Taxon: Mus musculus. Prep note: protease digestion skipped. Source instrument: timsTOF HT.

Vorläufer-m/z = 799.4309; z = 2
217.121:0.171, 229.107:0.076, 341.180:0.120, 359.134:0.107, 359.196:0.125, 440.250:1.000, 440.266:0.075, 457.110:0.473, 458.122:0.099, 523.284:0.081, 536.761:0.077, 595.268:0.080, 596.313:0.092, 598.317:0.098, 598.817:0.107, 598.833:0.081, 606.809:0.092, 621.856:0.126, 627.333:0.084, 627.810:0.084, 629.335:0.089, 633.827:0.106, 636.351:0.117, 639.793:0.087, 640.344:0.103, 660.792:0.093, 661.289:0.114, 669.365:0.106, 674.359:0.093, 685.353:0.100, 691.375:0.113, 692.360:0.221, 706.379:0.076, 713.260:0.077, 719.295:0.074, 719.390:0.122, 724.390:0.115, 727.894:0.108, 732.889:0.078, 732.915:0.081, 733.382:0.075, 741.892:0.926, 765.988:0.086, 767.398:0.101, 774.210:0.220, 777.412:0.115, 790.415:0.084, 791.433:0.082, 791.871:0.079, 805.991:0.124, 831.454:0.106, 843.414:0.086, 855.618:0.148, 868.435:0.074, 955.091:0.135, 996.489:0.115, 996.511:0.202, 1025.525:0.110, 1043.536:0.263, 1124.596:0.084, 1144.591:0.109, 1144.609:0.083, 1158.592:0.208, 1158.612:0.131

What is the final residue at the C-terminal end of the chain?
That is proline (P).

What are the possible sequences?
- (-17.03)-QTKVPETTQKASVTP, 0.99

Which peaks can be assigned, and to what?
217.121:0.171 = y2, 229.107:0.076 = unknown, 341.180:0.120 = b3, 359.134:0.107 = unknown, 359.196:0.125 = unknown, 440.250:1.000 = b4, 440.266:0.075 = unknown, 457.110:0.473 = unknown, 458.122:0.099 = unknown, 523.284:0.081 = unknown, 536.761:0.077 = unknown, 595.268:0.080 = unknown, 596.313:0.092 = unknown, 598.317:0.098 = b11^2+, 598.817:0.107 = b11^2+ iso1, 598.833:0.081 = unknown, 606.809:0.092 = unknown, 621.856:0.126 = unknown, 627.333:0.084 = unknown, 627.810:0.084 = unknown, 629.335:0.089 = y12^2+, 633.827:0.106 = unknown, 636.351:0.117 = unknown, 639.793:0.087 = unknown, 640.344:0.103 = unknown, 660.792:0.093 = unknown, 661.289:0.114 = unknown, 669.365:0.106 = unknown, 674.359:0.093 = unknown, 685.353:0.100 = int PETTQK, 691.375:0.113 = b13^2+, 692.360:0.221 = unknown, 706.379:0.076 = unknown, 713.260:0.077 = unknown, 719.295:0.074 = unknown, 719.390:0.122 = unknown, 724.390:0.115 = unknown, 727.894:0.108 = unknown, 732.889:0.078 = b14-H2O^2+, 732.915:0.081 = unknown, 733.382:0.075 = b14-NH3^2+, 741.892:0.926 = b14^2+, 765.988:0.086 = unknown, 767.398:0.101 = b7, 774.210:0.220 = unknown, 777.412:0.115 = unknown, 790.415:0.084 = p-H2O^2+, 791.433:0.082 = unknown, 791.871:0.079 = unknown, 805.991:0.124 = unknown, 831.454:0.106 = y8, 843.414:0.086 = unknown, 855.618:0.148 = unknown, 868.435:0.074 = b8, 955.091:0.135 = unknown, 996.489:0.115 = b9, 996.511:0.202 = unknown, 1025.525:0.110 = unknown, 1043.536:0.263 = y10-H2O, 1124.596:0.084 = b10, 1144.591:0.109 = unknown, 1144.609:0.083 = unknown, 1158.592:0.208 = y11, 1158.612:0.131 = unknown

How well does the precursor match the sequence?
The computed m/z is 799.4252; the error is therefore +7.1 ppm.

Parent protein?
GTP:AMP phosphotransferase AK3, mitochondrial (Ak3, Q9WTP7), residues 213 to 227.